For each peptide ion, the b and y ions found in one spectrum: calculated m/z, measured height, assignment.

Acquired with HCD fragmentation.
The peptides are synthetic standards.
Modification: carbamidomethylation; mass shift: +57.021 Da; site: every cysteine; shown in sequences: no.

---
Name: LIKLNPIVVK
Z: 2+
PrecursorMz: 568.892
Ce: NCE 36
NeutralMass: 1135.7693
mz_values: [147.113, 227.175, 246.181, 340.229, 345.250, 355.270, 396.771, 455.808, 458.334, 468.354, 512.350, 555.386, 582.397, 669.429, 679.450, 782.513, 792.534, 891.603, 910.608, 1023.693]
intensity_values: [639, 240, 509, 180, 290, 90, 20, 719, 20, 180, 110, 859, 340, 619, 110, 999, 180, 120, 979, 30]
annotation: ["y1", "b2", "y2", "b6^2+", "y3", "b3", "b7^2+", "y8^2+", "y4", "b4", "y9^2+", "y5", "b5", "y6", "b6", "y7", "b7", "b8", "y8", "y9"]

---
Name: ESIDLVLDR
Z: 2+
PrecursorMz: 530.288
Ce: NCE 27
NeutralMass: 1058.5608
mz_values: [175.119, 217.082, 290.146, 308.195, 330.166, 403.230, 422.250, 445.193, 502.298, 558.277, 615.382, 730.409, 843.493, 930.525]
intensity_values: [130, 160, 190, 10, 20, 939, 50, 60, 999, 30, 460, 839, 200, 50]
annotation: ["y1", "b2", "y2", "y5^2+", "b3", "y3", "y7^2+", "b4", "y4", "b5", "y5", "y6", "y7", "y8"]

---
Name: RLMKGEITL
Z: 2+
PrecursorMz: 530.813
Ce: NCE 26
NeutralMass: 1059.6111
mz_values: [132.102, 233.150, 346.234, 358.200, 414.742, 465.265, 529.328, 586.349, 715.392, 828.476, 929.524]
intensity_values: [110, 719, 40, 140, 669, 999, 210, 40, 440, 729, 110]
annotation: ["y1", "y2", "y3", "b6^2+", "b7^2+", "b8^2+", "b4", "b5", "b6", "b7", "b8"]

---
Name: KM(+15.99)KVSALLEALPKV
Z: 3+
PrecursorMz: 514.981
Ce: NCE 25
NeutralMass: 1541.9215
mz_values: [118.086, 246.181, 276.138, 328.703, 343.234, 385.245, 387.731, 441.787, 444.273, 456.318, 503.301, 508.794, 527.355, 544.313, 590.333, 600.855, 649.381, 656.398, 661.370, 707.921, 713.429, 769.482, 774.454, 887.538, 1200.702]
intensity_values: [260, 120, 30, 50, 939, 270, 519, 50, 639, 250, 160, 360, 669, 509, 60, 519, 60, 999, 110, 90, 110, 500, 270, 70, 50]
annotation: ["y1", "y2", "b2", "y6^2+", "y3", "y7^2+", "b7^2+", "y8^2+", "b8^2+", "y4", "b4", "b9^2+", "y5", "b10^2+", "b5", "b11^2+", "b12^2+", "y6", "b6", "y13^2+", "b13^2+", "y7", "b7", "b8", "b11"]

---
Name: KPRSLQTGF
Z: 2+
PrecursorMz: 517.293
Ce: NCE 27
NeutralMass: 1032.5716
mz_values: [166.086, 223.108, 226.155, 324.155, 355.719, 382.256, 406.243, 434.754, 452.214, 453.246, 582.372, 710.431, 808.431, 811.478, 868.500, 905.484]
intensity_values: [430, 370, 30, 410, 250, 40, 749, 999, 50, 70, 130, 779, 100, 170, 260, 789]
annotation: ["y1", "y2", "b2", "y3", "b6^2+", "b3", "b7^2+", "b8^2+", "y4", "y8^2+", "b5", "b6", "y7", "b7", "b8", "y8"]

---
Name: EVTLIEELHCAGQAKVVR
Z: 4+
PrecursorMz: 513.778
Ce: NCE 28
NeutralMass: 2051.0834
mz_values: [175.119, 229.118, 330.166, 373.256, 375.870, 379.238, 413.564, 456.579, 494.771, 499.593, 501.351, 537.287, 563.301, 572.388, 574.982, 608.665, 619.843, 676.829, 684.364, 748.886, 805.428, 988.536]
intensity_values: [40, 70, 20, 30, 20, 70, 40, 70, 90, 440, 30, 999, 170, 10, 250, 300, 90, 120, 190, 260, 220, 10]
annotation: ["y1", "b2", "b3", "y3", "y10^3+", "y7^2+", "y11^3+", "y12^3+", "y9^2+", "y13^3+", "y4", "y14^3+", "y10^2+", "y5", "y15^3+", "y16^3+", "y11^2+", "b12^2+", "y12^2+", "y13^2+", "y14^2+", "y9"]

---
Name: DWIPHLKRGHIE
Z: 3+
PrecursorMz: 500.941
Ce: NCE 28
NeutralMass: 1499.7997
mz_values: [148.060, 261.145, 302.114, 415.198, 495.286, 543.812, 600.354, 620.839, 739.421, 852.505]
intensity_values: [40, 20, 390, 20, 160, 999, 340, 10, 10, 30]
annotation: ["y1", "y2", "b2", "b3", "y8^2+", "y9^2+", "y10^2+", "b10^2+", "y6", "y7"]

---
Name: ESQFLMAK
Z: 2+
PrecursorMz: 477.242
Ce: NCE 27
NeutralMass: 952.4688
mz_values: [147.113, 217.082, 218.150, 305.175, 345.140, 349.190, 369.204, 412.720, 462.274, 492.209, 609.343, 737.401, 824.433]
intensity_values: [270, 60, 619, 10, 20, 999, 80, 30, 779, 10, 959, 240, 100]
annotation: ["y1", "b2", "y2", "y5^2+", "b3", "y3", "y6^2+", "y7^2+", "y4", "b4", "y5", "y6", "y7"]

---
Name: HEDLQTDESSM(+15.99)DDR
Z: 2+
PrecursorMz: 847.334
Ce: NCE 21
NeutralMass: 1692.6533
mz_values: [175.119, 267.109, 290.146, 382.136, 495.220, 623.278, 639.240, 724.326, 726.272, 778.805, 839.353, 855.315, 968.396, 1071.390, 1199.448, 1312.532, 1404.522, 1427.559, 1519.549, 1556.602]
intensity_values: [260, 979, 649, 430, 559, 490, 270, 260, 260, 290, 689, 749, 310, 709, 290, 290, 539, 999, 240, 230]
annotation: ["y1", "b2", "y2", "b3", "b4", "b5", "y5", "b6", "y6", "y13^2+", "b7", "y7", "b8", "y9", "y10", "y11", "b12", "y12", "b13", "y13"]

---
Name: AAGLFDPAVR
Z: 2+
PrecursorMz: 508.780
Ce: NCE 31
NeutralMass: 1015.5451
mz_values: [143.081, 175.119, 200.103, 313.187, 352.690, 409.232, 442.277, 460.255, 557.304, 704.373, 817.457, 874.478, 945.515]
intensity_values: [160, 50, 340, 80, 20, 20, 999, 10, 240, 579, 50, 250, 10]
annotation: ["b2", "y1", "b3", "b4", "y6^2+", "y7^2+", "y4", "b5", "y5", "y6", "y7", "y8", "y9"]